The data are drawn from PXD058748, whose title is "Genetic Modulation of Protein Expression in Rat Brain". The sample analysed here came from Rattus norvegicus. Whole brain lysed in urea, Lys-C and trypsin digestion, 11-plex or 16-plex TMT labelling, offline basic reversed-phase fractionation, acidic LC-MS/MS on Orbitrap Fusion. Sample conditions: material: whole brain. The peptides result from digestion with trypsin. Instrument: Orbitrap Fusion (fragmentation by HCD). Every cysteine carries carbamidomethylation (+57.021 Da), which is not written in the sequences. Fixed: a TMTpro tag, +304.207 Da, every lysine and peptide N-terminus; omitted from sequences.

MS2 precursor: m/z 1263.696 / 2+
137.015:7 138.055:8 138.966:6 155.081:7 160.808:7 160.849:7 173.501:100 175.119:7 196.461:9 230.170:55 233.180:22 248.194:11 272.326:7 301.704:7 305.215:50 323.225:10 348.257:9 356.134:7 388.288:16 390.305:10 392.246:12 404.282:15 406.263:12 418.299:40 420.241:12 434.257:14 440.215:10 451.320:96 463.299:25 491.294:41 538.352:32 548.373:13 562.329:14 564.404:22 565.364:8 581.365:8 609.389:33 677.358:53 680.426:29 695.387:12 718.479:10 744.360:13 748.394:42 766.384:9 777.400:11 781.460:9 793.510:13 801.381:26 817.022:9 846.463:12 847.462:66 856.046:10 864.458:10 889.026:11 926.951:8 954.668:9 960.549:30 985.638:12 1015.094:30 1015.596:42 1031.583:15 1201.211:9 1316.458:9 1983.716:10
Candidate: WADAVIAAGGDGTMLLAASK
ID confidence: almost certain, 99%
Modifications: only the fixed ones | Monoisotopic mass: 2525.3809 Da | Matched intensity: 42% | Backbone bonds with an ion: 12 of 19 | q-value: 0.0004 | Protein match: NAD kinase 2, mitochondrial (Nadk2, Q1HCL7) | Position in protein: 134-153 | Neutral mass: 2525.377 Da | Order taken from the database: A8-L15
Explained peaks:
305.215  intact tag
451.320  y1
463.299  a1
491.294  b1
538.352  y2
562.329  b2
609.389  y3
677.358  b3
680.426  y4
748.394  b4
793.510  y5
847.462  b5
960.549  b6
1031.583  b7